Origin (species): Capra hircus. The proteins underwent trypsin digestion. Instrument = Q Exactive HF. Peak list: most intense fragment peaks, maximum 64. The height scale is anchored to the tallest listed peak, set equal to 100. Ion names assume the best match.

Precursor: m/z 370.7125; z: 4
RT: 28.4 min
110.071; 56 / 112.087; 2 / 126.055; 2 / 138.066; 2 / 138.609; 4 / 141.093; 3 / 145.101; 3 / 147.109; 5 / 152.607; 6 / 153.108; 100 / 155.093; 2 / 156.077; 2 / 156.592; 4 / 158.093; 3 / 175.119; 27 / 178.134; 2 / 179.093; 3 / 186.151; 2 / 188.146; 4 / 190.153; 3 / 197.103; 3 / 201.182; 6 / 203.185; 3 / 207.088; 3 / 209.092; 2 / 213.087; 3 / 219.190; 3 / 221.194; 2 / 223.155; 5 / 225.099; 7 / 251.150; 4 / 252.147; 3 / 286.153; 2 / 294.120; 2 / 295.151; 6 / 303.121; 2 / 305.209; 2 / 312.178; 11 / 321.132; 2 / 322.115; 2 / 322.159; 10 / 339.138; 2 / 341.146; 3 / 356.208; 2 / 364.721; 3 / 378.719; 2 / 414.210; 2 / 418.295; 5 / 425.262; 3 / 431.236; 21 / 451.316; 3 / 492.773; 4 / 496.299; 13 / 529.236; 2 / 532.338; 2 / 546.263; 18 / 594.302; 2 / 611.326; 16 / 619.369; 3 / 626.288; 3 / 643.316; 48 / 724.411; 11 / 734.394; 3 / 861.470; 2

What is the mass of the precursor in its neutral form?
1478.821 Da; that is (m/z − 1.00728) times 4.

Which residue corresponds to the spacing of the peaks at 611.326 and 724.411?
The spacing comes out at 113.085. That corresponds to leucine or isoleucine (L/I), residue mass 113.084.

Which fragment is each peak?
- immonium H, 110.07
- y1, 175.12
- y7++, 431.24
- y5, 611.33
- y4, 496.30
- y6, 724.41
- y2, 312.18
- y2-NH3, 295.15
- b1, 418.30
- y2++, 156.59
- b6++, 492.77
- b3, 619.37
- y1-NH3, 158.09
- y3, 425.26
- b2, 532.34
- y5-NH3, 594.30
- b4++, 378.72
- immonium R-NH3, 112.09
- y7, 861.47

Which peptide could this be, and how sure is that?
[+304.2054]-LNSHIN[+0.9840]ALHR
ID confidence: 99%